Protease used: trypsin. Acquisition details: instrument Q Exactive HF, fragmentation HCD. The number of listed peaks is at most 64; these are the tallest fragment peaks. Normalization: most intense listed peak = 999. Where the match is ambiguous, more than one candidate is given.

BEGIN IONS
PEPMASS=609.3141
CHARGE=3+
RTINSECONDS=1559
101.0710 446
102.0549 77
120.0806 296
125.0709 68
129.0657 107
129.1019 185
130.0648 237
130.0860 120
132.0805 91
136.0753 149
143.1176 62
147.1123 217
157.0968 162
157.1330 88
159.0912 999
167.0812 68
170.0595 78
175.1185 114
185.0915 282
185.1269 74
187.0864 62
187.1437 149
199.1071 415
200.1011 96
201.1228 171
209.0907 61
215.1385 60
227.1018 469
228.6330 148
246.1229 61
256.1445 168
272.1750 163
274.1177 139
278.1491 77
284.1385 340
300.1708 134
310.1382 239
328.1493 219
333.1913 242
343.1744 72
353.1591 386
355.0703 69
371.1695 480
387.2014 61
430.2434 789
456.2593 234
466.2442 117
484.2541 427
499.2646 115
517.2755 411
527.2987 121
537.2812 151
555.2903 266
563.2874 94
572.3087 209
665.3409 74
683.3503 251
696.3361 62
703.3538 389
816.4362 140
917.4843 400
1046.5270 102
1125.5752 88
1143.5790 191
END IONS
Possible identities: {"PSWLAQPETLWSPWK": "99%"}
Mods: none
Formula: C89H124N20O22
Monoisotopic mass: 1824.9199 Da
Error: +0.3 ppm
Share of listed intensity explained: 85%
Precursor neutral mass: 1824.920 Da
Fragment ions: 101.07 [immonium Q] | 102.05 [immonium E] | 129.10 [y1-H2O] | 130.09 [y1-NH3] | 147.11 [y1] | 157.10 [a2] | 157.13 [internal LA-CO] | 159.09 [immonium W] | 167.08 [b2-H2O] | 185.09 [b2] | 185.13 [internal LA] | 187.14 [internal TL-CO] | 199.11 [internal PE-CO] | 200.10 [internal AQ] | 209.09 [internal PE-H2O] | 215.14 [internal TL] | 227.10 [internal PE] | 246.12 [internal SW-CO] | 256.14 [internal PW-CO] | 272.18 [internal WL-CO] | 274.12 [internal SW] | 284.14 [internal PW] | 300.17 [internal WL] | 310.14 [internal PET-H2O] | 328.15 [internal PET] | 333.19 [y2] | 343.17 [a3] | 353.16 [b3-H2O] | 371.17 [b3] | 387.20 [internal SWL] | 430.24 [y3] | 456.26 [a4] | 466.24 [b4-H2O] | 484.25 [b4] | 499.26 [y4-H2O] | 517.28 [y4] | 527.30 [a5] | 537.28 [b5-H2O] | 555.29 [b5] | 563.29 [y9-H2O^2] | 665.34 [b6-H2O] | 683.35 [b6] | 703.35 [y5] | 816.44 [y6] | 917.48 [y7] | 1046.53 [y8] | 1125.58 [y9-H2O] | 1143.58 [y9]